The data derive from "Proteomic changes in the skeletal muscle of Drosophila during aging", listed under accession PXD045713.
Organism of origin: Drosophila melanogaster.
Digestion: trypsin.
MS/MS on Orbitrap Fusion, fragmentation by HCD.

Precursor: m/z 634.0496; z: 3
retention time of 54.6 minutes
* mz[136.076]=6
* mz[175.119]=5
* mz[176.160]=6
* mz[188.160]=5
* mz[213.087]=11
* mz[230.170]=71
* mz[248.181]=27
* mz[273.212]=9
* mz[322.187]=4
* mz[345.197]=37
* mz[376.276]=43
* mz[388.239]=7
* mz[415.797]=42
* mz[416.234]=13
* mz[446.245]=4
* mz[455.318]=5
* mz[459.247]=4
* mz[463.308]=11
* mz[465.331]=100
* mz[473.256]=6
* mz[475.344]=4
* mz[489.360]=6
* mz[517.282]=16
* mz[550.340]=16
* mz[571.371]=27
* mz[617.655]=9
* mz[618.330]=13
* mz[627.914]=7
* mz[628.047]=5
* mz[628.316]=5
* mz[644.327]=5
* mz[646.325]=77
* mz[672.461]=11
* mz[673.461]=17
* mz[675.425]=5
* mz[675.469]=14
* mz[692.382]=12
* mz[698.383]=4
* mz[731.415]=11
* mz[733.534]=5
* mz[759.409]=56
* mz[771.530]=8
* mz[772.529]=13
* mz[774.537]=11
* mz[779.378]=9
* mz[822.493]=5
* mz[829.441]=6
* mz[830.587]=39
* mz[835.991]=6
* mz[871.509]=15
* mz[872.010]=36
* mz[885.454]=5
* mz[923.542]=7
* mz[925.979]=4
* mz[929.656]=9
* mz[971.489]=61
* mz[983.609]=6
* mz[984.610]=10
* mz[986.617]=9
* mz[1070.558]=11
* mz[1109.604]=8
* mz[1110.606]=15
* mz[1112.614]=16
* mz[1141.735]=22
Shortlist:
* (tmt)-DATELPDVPK(tmt)K(tmt) (very high, 99%)
Elemental formula: C77[13C]12H149N16[15N]3O25
Intensity explained: 65%
Bonds covered: 9 of 10
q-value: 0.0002
Stretches of unproven order: P6-D7
What each peak is: 376.276 y1 +K(tmt), 733.534 y2 +K(tmt), 830.587 y3 +P, 415.797 y3++, 929.656 y4 +V, 465.331 y4++, 1141.735 y6 +PD, 571.371 y6++, 627.914 y7++ +L, 345.197 b1 +(tmt)-D, 416.234 b2 +A, 517.282 b3 +T, 646.325 b4 +E, 759.409 b5 +L, 971.489 b7 +PD, 1070.558 b8 +V, 628.316 b4-H2O, 388.239 a2, 618.330 a4, 731.415 a5, 628.047 precursor-H2O+++, 213.087 int PD, 455.318 int PK(tmt), 230.170 cleaved tag